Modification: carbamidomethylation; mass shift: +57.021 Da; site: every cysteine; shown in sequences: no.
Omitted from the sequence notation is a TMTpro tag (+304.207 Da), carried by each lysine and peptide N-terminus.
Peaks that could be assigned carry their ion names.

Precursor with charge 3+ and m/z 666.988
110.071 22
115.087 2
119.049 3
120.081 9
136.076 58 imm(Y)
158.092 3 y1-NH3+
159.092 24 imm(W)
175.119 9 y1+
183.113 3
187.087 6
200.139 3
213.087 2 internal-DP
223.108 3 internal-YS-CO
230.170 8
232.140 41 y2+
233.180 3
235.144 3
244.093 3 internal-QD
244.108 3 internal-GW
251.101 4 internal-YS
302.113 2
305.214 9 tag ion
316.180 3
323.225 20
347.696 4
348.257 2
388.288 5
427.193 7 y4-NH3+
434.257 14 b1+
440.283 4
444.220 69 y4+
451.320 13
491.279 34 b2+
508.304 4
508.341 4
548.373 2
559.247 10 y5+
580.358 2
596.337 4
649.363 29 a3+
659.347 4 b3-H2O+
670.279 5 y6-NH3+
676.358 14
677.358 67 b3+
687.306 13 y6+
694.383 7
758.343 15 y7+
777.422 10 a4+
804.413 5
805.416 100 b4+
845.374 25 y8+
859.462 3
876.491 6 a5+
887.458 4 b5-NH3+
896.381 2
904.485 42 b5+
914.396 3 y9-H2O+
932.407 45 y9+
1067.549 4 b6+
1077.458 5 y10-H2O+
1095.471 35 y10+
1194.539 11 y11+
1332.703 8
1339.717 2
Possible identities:
1. EGWQVYSSAQDPDGR, very high
Mods: only the fixed ones | Molecular formula: C80[13C]7H128N22[15N]2O30 | Share of listed intensity explained: 81% | Cleavages seen: 13 of 14 | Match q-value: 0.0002 | From protein: Noelin-3 (Olfm3, P63057) | Species: Rattus norvegicus | Measured neutral mass: 1997.942 Da | Residues whose order the peaks leave open: P12-D13

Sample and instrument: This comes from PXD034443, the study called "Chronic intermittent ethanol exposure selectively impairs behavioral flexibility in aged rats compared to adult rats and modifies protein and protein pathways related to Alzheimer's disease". The sample was obtained from Rattus norvegicus. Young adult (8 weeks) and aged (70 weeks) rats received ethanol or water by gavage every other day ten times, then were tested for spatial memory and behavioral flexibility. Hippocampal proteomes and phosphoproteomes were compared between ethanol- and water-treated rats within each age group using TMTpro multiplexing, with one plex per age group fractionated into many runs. Protease used: trypsin. Source instrument: Q Exactive HF.